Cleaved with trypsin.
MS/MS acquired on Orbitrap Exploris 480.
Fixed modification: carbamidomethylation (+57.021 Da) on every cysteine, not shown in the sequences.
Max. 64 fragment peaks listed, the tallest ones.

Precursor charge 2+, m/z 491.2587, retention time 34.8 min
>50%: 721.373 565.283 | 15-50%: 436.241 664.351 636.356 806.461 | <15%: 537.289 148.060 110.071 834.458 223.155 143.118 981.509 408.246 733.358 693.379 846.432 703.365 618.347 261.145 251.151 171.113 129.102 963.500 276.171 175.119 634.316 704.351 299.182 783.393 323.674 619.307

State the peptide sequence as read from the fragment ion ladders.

From precursor m/z 491.2587 and charge 2+, the neutral mass comes to 980.503 Da.

b series, read from the N-terminus, beginning at a proton (1.007):
b ion 299.182: +298.175 = unidentified residues
b ion 436.241: +137.059 = H
b ion 565.283: +129.042 = E
b ion 664.351: +99.068 = V
b ion 721.373: +57.022 = G
b ion 834.458: +113.085 = L/I
Between the last b ion and the whole peptide (MH+ - H2O): 129.04 = E

These steps get as far as [298.175]HEVGLE, leaving the gaps open. Leu and Ile weigh the same, so both are written L.

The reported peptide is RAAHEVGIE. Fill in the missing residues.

Gap 298.175 -> RAA (298.175)
Total: 980.504 Da calculated, 980.503 Da from the precursor.

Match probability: 99%
Interpreted peaks: 148.060 [y1] | 261.145 [y2] | 299.182 [b3] | 436.241 [b4] | 565.283 [b5] | 664.351 [b6] | 721.373 [b7] | 834.458 [b8] | 323.674 [b6-H2O++] | 703.365 [b7-H2O] | 704.351 [b7-NH3] | 408.246 [a4] | 537.289 [a5] | 636.356 [a6] | 693.379 [a7] | 806.461 [a8] | 981.509 [parent] | 143.118 [int. GI-CO] | 171.113 [int. GI] | 110.071 [imm. H]